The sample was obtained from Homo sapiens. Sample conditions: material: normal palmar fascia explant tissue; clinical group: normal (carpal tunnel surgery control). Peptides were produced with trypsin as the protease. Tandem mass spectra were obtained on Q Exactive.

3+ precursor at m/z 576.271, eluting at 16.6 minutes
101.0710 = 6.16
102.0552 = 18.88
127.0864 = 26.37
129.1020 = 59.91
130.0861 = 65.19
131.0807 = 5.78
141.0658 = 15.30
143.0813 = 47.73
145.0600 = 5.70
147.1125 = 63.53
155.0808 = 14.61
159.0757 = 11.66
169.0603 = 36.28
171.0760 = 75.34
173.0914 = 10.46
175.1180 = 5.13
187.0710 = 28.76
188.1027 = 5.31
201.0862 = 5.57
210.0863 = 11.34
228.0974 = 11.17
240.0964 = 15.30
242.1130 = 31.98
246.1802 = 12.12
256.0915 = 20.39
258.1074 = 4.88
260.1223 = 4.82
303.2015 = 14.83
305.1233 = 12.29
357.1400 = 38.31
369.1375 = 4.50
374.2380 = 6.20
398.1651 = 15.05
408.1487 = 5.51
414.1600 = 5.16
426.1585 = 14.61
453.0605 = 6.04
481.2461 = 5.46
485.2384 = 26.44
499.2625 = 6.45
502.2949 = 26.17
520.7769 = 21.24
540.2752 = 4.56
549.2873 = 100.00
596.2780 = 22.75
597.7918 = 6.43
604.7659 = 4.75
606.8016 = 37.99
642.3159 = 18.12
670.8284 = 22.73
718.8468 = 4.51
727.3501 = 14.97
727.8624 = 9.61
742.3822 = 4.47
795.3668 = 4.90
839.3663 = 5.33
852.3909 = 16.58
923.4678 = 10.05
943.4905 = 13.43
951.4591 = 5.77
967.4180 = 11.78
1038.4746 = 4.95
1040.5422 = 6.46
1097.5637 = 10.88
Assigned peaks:
102.0552: a1
127.0864: internal GP-CO
129.1020: y1-H2O
130.0861: y1-NH3
143.0813: internal AA
145.0600: internal GS
147.1125: y1
155.0808: internal GP
159.0757: a2
169.0603: b2-H2O
171.0760: internal P[Oxidation]G
173.0914: internal SP[Oxidation]-CO
187.0710: b2
201.0862: internal SP[Oxidation]
240.0964: internal GSP[Oxidation]-H2O
242.1130: internal P[Oxidation]GA
246.1802: y2
256.0915: b3-H2O
258.1074: internal GSP[Oxidation]
303.2015: y3
357.1400: internal P[Oxidation]GAD
369.1375: b4-H2O
374.2380: y4
414.1600: internal P[Oxidation]GADG
426.1585: b5-H2O
485.2384: y16 3+
502.2949: y6
520.7769: y11 2+
540.2752: y12-H2O 2+
549.2873: y12 2+
596.2780: internal PP[Oxidation]GRDG
597.7918: y13-H2O 2+
606.8016: y13 2+
642.3159: y14 2+
670.8284: y15 2+
718.8468: y16-NH3 2+
727.3501: y16 2+
943.4905: y10
1040.5422: y11
1097.5637: y12
ID: EGSP[Oxidation]GADGPP[Oxidation]GRDGAAGVK (prob. 75%)
Neutral mass: 1725.791 Da